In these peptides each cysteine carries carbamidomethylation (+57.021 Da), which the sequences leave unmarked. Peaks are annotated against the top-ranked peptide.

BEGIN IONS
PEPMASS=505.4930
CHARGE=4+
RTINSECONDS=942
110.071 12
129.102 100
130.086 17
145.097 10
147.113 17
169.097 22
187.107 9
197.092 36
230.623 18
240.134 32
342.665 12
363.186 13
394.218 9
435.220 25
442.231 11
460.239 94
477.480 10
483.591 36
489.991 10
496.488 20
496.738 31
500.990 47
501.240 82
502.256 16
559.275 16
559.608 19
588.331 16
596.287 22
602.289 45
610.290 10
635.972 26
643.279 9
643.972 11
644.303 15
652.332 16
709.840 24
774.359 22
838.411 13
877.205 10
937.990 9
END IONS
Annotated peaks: 147.11 [y1 +K] | 363.19 [y3 +SE] | 460.24 [y4 +P] | 230.62 [y4^2] | 588.33 [y5 +K] | 394.22 [y7^2 +AQ] | 502.26 [y9^2 +SE] | 652.33 [y12^2 +GDK] | 435.22 [y12^3] | 129.10 [y1-H2O] | 130.09 [y1-NH3] | 442.23 [y4-H2O] | 643.28 [b12-H2O^2] | 500.99 [prec-H2O^4] | 501.24 [prec-NH3^4]
Suggested sequence: (+43.01)-ATEKENGDKSEAQKPSEK
Conf.: probable, 90%
Not ruled out: none found
Mods: carbamylation on the N-terminus; Chemical formula: C81H135N25O35; Mass error: -6.1 ppm; Intensity explained: 50%; Cleavages seen: 7 of 17; From protein: Hypoxia up-regulated protein 1 (HYOU1, Q9Y4L1); Location: 652-669; Taxon: Homo sapiens

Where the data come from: The sample was obtained from Homo sapiens. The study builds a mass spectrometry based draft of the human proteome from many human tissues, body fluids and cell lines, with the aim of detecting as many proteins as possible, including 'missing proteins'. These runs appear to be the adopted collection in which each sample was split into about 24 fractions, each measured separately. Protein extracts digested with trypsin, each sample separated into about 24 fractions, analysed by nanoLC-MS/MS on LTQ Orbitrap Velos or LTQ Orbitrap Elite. Enzyme used for proteolysis: trypsin. Fragmentation method: HCD.